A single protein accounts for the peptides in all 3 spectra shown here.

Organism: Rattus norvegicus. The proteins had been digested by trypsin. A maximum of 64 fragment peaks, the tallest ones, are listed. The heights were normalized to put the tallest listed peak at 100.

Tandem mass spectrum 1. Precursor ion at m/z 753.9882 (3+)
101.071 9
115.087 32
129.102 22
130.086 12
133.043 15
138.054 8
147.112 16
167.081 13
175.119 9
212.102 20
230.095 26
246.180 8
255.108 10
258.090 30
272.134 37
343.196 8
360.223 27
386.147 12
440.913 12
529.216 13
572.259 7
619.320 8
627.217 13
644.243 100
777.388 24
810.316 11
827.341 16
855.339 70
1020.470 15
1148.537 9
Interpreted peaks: y(1) at 147.112, y(2) at 246.180, y(3) at 360.223, y(5) at 619.320, y(7) at 777.388, y(9) at 1020.470, y(10) at 1148.537, b(2) at 272.134, b(4) at 529.216, b(5) at 644.243, b(7) at 855.339, y(1)-18 at 129.102, y(1)-17 at 130.086, y(3)-17 at 343.196, b(2)-17 at 255.108, b(5)-17 at 627.217, a(7) at 827.341, int(PN) at 212.102, int(PC(cam)-28) at 230.095, int(PC(cam)) at 258.090, int(PC(cam)Q) at 386.147, immonium Q at 101.071, immonium C(cam) at 133.043
Ranked matches: {"RDPC(cam)DPNPC(cam)QNEGTC(cam)VNVK": 0.99}

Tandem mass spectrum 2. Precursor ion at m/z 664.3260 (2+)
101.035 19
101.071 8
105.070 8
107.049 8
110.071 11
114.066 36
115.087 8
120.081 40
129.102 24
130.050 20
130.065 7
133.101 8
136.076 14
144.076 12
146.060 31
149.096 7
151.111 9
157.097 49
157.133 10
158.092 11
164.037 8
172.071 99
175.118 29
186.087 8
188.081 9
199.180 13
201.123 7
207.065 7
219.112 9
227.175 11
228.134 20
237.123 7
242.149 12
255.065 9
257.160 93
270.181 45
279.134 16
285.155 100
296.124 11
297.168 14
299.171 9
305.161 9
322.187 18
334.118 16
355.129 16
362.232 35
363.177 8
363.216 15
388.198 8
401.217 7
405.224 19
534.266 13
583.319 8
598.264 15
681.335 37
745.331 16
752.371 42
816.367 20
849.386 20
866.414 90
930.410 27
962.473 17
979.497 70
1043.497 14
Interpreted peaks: y(1) at 175.118, y(2) at 322.187, y(4) at 598.264, y(5) at 745.331, y(6) at 816.367, y(7) at 930.410, y(8) at 1043.497, b(1) at 101.035, b(2) at 172.071, b(3) at 285.155, b(6) at 583.319, y(1)-17 at 158.092, y(2)-17 at 305.161, y(3)-64 at 405.224, y(4)-64 at 534.266, y(5)-64 at 681.335, y(6)-64 at 752.371, y(7)-64 at 866.414, y(8)-64 at 979.497, a(2) at 144.076, a(3) at 257.160, int(LNA) at 299.171, immonium F at 120.081
Ranked matches: {"(carb)-GAILNAFEM(ox)FR": 0.85}

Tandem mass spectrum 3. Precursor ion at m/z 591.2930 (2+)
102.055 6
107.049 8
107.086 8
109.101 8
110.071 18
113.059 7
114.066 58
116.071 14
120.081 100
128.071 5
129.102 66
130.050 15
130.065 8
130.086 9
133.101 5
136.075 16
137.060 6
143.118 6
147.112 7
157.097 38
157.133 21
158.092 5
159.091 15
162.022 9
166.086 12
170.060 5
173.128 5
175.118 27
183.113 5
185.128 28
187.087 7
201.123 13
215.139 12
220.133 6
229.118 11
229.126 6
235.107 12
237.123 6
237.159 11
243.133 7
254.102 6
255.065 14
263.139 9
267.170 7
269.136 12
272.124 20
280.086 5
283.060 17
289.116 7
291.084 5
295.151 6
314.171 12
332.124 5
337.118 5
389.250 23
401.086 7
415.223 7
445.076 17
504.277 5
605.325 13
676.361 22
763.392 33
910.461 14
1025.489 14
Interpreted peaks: y(1) at 175.118, y(3) at 389.250, y(4) at 504.277, y(5) at 605.325, y(6) at 676.361, y(7) at 763.392, y(8) at 910.461, y(9) at 1025.489, b(1) at 157.097, b(2) at 272.124, y(1)-17 at 158.092, a(1) at 129.102, int(DL-28) at 201.123, int(LT) at 215.139, int(DL) at 229.118, int(FS) at 235.107, immonium F at 120.081
Ranked matches: {"(carb)-LDFSATDLTR": 0.90}

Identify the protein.
Meprin A subunit alpha (Mep1a, Q64230).

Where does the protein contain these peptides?
GAILNAFEMFR (94-104), LDFSATDLTR (244-253), RDPCDPNPCQNEGTCVNVK (673-691).

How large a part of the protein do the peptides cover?
Covered: 40 of 748 residues = 5%.